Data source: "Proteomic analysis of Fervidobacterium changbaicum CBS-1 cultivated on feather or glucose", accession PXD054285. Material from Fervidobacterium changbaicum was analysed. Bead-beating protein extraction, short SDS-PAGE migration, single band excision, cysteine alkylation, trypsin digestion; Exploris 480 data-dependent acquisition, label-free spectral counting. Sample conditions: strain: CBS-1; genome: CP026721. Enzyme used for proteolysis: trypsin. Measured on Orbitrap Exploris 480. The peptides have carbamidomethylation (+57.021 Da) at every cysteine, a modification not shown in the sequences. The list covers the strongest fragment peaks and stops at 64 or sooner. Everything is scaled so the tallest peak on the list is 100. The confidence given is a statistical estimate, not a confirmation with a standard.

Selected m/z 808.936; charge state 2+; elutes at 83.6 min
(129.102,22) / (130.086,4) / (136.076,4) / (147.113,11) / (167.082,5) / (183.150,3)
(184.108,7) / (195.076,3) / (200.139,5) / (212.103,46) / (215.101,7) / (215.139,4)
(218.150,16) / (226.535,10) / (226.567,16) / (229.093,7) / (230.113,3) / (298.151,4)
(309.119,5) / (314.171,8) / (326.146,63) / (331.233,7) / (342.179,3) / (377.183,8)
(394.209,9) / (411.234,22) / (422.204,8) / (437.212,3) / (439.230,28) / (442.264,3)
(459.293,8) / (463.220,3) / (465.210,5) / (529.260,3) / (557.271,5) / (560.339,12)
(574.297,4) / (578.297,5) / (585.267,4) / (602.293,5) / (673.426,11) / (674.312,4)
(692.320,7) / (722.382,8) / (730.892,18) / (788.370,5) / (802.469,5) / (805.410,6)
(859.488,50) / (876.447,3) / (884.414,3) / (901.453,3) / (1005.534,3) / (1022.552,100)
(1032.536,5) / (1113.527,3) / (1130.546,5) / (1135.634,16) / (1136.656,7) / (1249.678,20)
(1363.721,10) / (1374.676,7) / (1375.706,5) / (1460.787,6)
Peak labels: {"y1": 147.113, "y2": 218.150, "y3": 331.233, "y4": 459.293, "y5": 560.339, "y6": 673.426, "y7": 802.469, "y8": 859.488, "y9": 1022.552, "y10": 1135.634, "y11": 1249.678, "y12": 1363.721, "y13": 1460.787, "y13++": 730.892, "y1-NH3": 130.086, "y2-H2O": 200.139, "y4-NH3": 442.264, "y9-NH3": 1005.534, "y13-NH3++": 722.382, "b5-NH3": 465.210, "b6-NH3": 578.297, "a2": 129.102, "int PN-CO": 184.108, "int PN": 212.103, "int LT": 215.139, "int NN": 229.093, "int TQ": 230.113, "int PNN": 326.146, "int NNI": 342.179, "int PNNI": 439.230, "int IYGE": 463.220, "int PNNIY": 602.293, "immonium Y": 136.076}
Top candidate: GVPNNIYGELTQIAK (0.99)
Mods: none | Elemental formula: C72H117N19O23 | Calculated mass: 1615.8570 Da | Matched intensity: 73% | Bonds covered: 13 of 14 | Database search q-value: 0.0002 | Protein match: Ribokinase (CBS1_02915, A0ABX5QQT3) | Residues: 147-161 | Species: Fervidobacterium changbaicum